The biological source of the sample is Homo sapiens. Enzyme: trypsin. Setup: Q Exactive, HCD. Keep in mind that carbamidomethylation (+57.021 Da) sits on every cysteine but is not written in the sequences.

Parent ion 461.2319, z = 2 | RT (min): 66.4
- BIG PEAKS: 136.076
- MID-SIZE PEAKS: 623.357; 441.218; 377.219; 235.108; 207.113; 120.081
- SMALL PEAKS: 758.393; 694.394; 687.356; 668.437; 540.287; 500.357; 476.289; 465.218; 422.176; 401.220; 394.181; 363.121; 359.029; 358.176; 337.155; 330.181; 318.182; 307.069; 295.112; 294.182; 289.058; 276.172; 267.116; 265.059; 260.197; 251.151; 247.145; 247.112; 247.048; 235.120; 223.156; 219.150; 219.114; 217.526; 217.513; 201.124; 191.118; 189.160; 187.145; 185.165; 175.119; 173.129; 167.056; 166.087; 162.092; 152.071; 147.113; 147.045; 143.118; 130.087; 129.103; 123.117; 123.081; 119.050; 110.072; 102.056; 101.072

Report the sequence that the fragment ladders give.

The 2+ precursor ion, m/z 461.2319, has neutral mass 920.449 Da.

y series, reading in from the C-terminus, initial value water plus a proton (19.018):
y1 147.113: +128.095 = K
y2 294.182: +147.069 = F
y3 441.218: +147.036 = M(+15.99)
y4 540.287: +99.069 = V
y5 687.356: +147.069 = F
y6 758.393: +71.037 = A
Last y ion to whole peptide (MH+): 163.06 = Y

Answer: the peptide is YAFVM(ox)FK, with calculated mass 920.447 Da.

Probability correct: 0.99
Matched peaks: 120.081 (immonium F), 129.103 (y1-H2O), 130.087 (y1-NH3), 136.076 (immonium Y), 147.113 (y1), 191.118 (AF-CO internal), 207.113 (a2), 219.114 (AF internal), 219.150 (FV-CO internal), 235.108 (b2), 247.112 (VM(ox) internal), 247.145 (FV internal), 267.116 (M(ox)F-CO internal), 276.172 (y2-H2O), 294.182 (y2), 295.112 (M(ox)F internal), 318.182 (AFV internal), 377.219 (y3-CH4SO), 394.181 (FVM(ox) internal), 441.218 (y3), 465.218 (AFVM(ox) internal), 476.289 (y4-CH4SO), 540.287 (y4), 623.357 (y5-CH4SO), 687.356 (y5), 694.394 (y6-CH4SO), 758.393 (y6)